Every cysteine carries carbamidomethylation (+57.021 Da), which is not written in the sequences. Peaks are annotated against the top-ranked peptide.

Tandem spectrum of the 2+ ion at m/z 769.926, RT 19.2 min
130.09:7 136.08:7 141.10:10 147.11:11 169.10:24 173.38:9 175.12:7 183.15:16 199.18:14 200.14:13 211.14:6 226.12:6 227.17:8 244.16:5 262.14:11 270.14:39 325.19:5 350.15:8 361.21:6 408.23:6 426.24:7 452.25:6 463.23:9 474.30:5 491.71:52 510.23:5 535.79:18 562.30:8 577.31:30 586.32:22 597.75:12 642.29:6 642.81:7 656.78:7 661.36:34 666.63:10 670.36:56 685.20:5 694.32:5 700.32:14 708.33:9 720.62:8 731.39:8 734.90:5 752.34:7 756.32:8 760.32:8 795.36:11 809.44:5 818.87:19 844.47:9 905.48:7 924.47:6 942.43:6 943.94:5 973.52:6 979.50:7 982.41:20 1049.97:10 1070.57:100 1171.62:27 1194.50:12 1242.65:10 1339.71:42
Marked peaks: 147.11 y(1) | 262.14 y(2) | 361.21 y(3) | 474.30 y(4) | 731.39 y(6) | 844.47 y(7) | 973.52 y(8) | 1070.57 y(9) | 535.79 y(9)(2+) | 1171.62 y(10) | 586.32 y(10)(2+) | 1242.65 y(11) | 1339.71 y(12) | 670.36 y(12)(2+) | 200.14 b(2) | 130.09 y(1)-17 | 577.31 y(10)-18(2+) | 661.36 y(12)-18(2+) | 452.25 b(5)-17 | 141.10 int PA-28 | 169.10 int PA | 270.14 int PAT
Rank 1: AKPATPEIQEIVDK, very high
Modified residues: none | Chemical formula: C68H115N17O23 | Monoisotopic mass: 1537.8352 Da | Cleavages seen: 11 of 13 | Precursor neutral mass: 1537.837 Da | Cleavage: one end was not made by the enzyme | Order not fixed by the main ion series: A1-K2, Q9-E10

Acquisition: Peptides were produced with trypsin as the protease. Instrument: LTQ Orbitrap Velos, HCD.